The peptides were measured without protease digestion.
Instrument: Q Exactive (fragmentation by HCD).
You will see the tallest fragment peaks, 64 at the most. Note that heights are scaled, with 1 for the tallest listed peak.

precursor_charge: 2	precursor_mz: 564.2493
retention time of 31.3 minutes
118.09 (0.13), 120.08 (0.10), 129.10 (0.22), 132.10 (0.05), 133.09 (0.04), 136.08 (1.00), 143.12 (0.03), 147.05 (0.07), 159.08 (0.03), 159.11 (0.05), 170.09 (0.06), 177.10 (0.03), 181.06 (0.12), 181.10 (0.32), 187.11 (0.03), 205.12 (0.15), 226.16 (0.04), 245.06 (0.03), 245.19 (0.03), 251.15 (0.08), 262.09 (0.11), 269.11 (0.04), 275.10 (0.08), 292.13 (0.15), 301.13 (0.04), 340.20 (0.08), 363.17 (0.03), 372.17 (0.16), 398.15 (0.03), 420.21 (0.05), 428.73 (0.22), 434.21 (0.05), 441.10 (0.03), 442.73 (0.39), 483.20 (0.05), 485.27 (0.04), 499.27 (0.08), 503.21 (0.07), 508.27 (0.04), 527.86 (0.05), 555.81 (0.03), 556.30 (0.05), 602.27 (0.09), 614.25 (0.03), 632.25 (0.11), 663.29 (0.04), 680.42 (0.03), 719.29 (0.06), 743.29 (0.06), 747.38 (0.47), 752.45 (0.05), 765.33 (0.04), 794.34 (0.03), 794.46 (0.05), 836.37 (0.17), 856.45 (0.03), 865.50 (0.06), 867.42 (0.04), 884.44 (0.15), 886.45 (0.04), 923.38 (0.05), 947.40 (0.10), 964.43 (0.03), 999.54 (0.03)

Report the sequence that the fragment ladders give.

For precursor m/z 564.2493 and charge 2+: neutral mass 1126.484 Da.

y series, read from the C-terminus, starting from water plus a proton (19.018):
y1 118.09: +99.07 = V
y2 205.12: +87.03 = S
y 602.27: +397.15 = a gap of unknown composition
y 765.33: +163.06 = Y
y 836.37: +71.04 = A
y 964.43: +128.06 = Q
The whole peptide (MH+) lies 163.06 above the last y ion, matching Y

b series, read from the N-terminus, starting from a proton (1.007):
b2 292.13: +291.12 = a gap that fits Q + Y (order open)
b3 363.17: +71.04 = A
b5 663.29: +300.12 = a gap that fits H + Y, or N + W (order open)
b6 794.34: +131.05 = M
b7 923.38: +129.04 = E
What remains between the final b ion and the whole peptide (MH+, less water)? 186.10 = a gap that fits S + V (order open)

Between the cleavages of b 663.29 and y 602.27, by the precursor mass: 137.06 = H

The spectrum matches YQAYHMESV, whose calculated mass is 1126.475 Da.

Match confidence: 99%
Peaks accounted for: 118.09 (y(1)) | 136.08 (Y immonium) | 187.11 (y(2)-H2O) | 205.12 (y(2)) | 275.10 (b(2)-NH3) | 292.13 (b(2)) | 363.17 (b(3)) | 372.17 (int(AYH)) | 398.15 (int(HME)) | 503.21 (int(AYHM)) | 602.27 (y(5)) | 663.29 (b(5)) | 765.33 (y(6)) | 794.34 (b(6)) | 836.37 (y(7)) | 923.38 (b(7)) | 947.40 (y(8)-NH3) | 964.43 (y(8))